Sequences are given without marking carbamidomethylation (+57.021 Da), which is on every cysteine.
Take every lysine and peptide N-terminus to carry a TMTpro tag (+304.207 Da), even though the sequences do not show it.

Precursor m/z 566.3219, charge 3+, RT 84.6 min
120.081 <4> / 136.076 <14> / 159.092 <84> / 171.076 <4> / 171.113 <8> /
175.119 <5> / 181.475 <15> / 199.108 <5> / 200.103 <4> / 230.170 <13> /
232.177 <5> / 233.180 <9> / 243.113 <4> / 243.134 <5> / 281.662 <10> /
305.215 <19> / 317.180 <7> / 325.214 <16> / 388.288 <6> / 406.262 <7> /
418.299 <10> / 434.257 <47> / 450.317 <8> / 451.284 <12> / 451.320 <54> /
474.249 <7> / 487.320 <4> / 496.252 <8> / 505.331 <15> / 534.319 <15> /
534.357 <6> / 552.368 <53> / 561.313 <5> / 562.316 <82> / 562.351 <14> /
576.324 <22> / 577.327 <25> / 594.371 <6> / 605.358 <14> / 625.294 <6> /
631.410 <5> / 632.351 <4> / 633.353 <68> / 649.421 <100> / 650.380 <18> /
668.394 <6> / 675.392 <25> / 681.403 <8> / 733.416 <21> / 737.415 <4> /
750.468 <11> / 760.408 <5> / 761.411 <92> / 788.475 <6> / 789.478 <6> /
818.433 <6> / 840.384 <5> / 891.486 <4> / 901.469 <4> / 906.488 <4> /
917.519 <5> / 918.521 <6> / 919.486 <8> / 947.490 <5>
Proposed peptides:
1) EQAQWTPTK: 99%
Modifications: only the fixed ones | Calculated monoisotopic mass: 1695.9441 Da | Bonds covered: 8 of 8 | Source protein: Centrosomal protein of 170 kDa (Cep170, Q6A065) | Residues: 747-755 | Measured neutral mass: 1695.944 Da | Order not fixed by the main ion series: none
Fragment ions: 159.092 imm(W); 171.113 internal TP-CO; 199.108 internal TP; 200.103 internal QA; 305.215 intact tag; 325.214 y3++; 406.262 a1; 434.257 b1; 451.320 y1; 534.319 a2; 534.357 y2-H2O; 552.368 y2; 562.316 b2; 605.358 a3; 631.410 y3-H2O; 632.351 y8++; 633.353 b3; 649.421 y3; 733.416 a4; 750.468 y4; 761.411 b4; 947.490 b5

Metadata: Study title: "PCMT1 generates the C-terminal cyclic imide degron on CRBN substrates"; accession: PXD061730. Species in the dataset: Homo sapiens and Mus musculus. Peptides were produced with trypsin as the protease. Mass spectrometer: Orbitrap Eclipse. Fragmentation method: HCD.